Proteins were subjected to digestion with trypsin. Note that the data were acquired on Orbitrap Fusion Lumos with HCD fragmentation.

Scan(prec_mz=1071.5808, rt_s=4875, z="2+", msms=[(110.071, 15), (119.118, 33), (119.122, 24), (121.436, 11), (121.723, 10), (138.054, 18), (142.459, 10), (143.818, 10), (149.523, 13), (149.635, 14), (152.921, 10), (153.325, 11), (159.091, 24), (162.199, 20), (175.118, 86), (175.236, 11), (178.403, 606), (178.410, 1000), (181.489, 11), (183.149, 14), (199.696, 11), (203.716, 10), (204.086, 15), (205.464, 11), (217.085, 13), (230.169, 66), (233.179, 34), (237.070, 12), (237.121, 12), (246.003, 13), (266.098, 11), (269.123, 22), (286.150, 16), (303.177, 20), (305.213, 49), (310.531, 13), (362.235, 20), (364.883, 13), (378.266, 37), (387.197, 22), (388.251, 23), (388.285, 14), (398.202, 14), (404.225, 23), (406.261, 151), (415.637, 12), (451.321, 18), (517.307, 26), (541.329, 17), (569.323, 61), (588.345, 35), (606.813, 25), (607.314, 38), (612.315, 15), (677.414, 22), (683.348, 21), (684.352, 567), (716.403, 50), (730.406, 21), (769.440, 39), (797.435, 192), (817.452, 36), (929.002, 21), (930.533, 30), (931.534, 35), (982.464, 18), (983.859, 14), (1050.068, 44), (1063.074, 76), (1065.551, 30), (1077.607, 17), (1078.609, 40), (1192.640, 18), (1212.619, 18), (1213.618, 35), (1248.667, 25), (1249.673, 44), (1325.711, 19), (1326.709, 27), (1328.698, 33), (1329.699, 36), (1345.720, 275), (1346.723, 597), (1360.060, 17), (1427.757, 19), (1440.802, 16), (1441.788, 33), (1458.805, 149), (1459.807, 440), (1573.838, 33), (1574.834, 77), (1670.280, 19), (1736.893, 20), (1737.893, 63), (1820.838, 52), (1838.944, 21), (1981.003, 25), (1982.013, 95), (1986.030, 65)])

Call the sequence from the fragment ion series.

Precursor m/z 1071.5808 at 2+ works out to 2141.147 Da neutral mass.

y series, read from the C-terminus, beginning at water plus a proton (19.018):
y1 175.118: +156.100 = R
y2 303.177: +128.059 = Q
y3 404.225: +101.048 = T
y4 517.307: +113.082 = L/I
y5 588.345: +71.038 = A
y6 716.403: +128.058 = Q
y7 817.452: +101.049 = T
y8 930.533: +113.081 = L/I
y9 1077.607: +147.074 = F
y11 1248.667: +171.060 = a gap that may be G + N (this step gives no order)
y12 1345.720: +97.053 = P
y13 1458.805: +113.085 = L/I
y14 1573.838: +115.033 = D
y15 1736.893: +163.055 = Y
From the final y ion to the full peptide (MH+): 405.26 = T with the terminal +304.21

b series, read from the N-terminus, starting from a proton (1.007):
b1 406.261: +405.254 = T with the terminal +304.21
b2 569.323: +163.062 = Y
b3 684.352: +115.029 = D
b4 797.435: +113.083 = L/I
b 1065.551: +268.116 = a gap that may be H + M (this step gives no order)
b 1212.619: +147.068 = F
b 1325.711: +113.092 = L/I

These steps get as far as [TMTpro]-TYDLP(171.060 Da)FLTQALTQR, leaving the gaps open. Leu and Ile weigh the same, so both are written L.

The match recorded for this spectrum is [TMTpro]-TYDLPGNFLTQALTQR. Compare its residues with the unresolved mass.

171.060 = GN (calculated 171.064)
Total: 2141.144 Da calculated, 2141.147 Da from the precursor.

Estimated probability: 99%
Interpreted peaks:
684.352	b3
1345.720	y12
797.435	b4
406.261	b1
1458.805	y13
175.118	y1
569.323	b2
716.403	y6
305.213	whole tag
769.440	a4
378.266	a1
1329.699	y12-NH3 isotope
817.452	y7
588.345	y5
931.534	y8 isotope
1441.788	y13-NH3
1573.838	y14
1328.698	y12-NH3
930.533	y8
1065.551	b7
1326.709	b9 isotope
517.307	y4
1248.667	y11
404.225	y3
269.123	internal-PGN
387.197	y3-NH3
1736.893	y15
303.177	y2
1325.711	b9
1212.619	b8
1077.607	y9
541.329	a2
1440.802	y13-H2O
286.150	y2-NH3